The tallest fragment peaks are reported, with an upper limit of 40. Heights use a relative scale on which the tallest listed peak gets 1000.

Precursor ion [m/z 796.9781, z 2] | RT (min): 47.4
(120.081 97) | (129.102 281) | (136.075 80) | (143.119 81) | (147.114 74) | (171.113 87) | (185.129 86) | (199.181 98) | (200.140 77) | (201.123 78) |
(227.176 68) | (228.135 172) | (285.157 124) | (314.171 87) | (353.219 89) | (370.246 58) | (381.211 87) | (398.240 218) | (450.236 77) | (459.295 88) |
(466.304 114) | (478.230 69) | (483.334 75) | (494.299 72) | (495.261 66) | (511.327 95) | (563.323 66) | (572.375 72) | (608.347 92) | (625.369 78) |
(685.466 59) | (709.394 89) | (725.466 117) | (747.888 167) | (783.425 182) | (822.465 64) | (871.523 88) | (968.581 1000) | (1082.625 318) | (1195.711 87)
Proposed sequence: LGLNLNPGEIIQALK - tentative, 50%; else LGLNLNPGEIIQAIK - tentative, 50%
I/L variants: identical fragment masses.
Measured neutral mass: 1591.942 Da
Labelled peaks (top candidate):
y1-H2O: 129.102
a2: 143.119
y1: 147.114
b2: 171.113
internal AL: 185.129
internal II-CO: 199.181
internal LN-CO: 200.140
internal II: 227.176
internal LN: 228.135
internal GLN: 285.157
a4: 370.246
b4-NH3: 381.211
b4: 398.240
y4: 459.295
a5: 483.334
b5-NH3: 494.299
b5: 511.327
y5: 572.375
b6-NH3: 608.347
b6: 625.369
y6: 685.466
y8: 871.523
y9: 968.581
y10: 1082.625
y11: 1195.711

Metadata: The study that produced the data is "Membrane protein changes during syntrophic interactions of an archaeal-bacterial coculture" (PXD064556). Organisms in this study: Nitratidesulfovibrio vulgaris str. Hildenborough and Methanococcus maripaludis S2. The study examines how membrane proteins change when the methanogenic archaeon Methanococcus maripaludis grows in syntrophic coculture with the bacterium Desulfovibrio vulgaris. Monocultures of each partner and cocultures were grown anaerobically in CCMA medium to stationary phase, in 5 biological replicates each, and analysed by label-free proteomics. Sample details: treatment: monoculture; material: whole cells; medium: CCMA medium, anaerobic, 37 °C; time: stationary phase. The proteins had been digested by trypsin. For these measurements the instrument was Orbitrap Exploris 480 and fragmentation was done by HCD.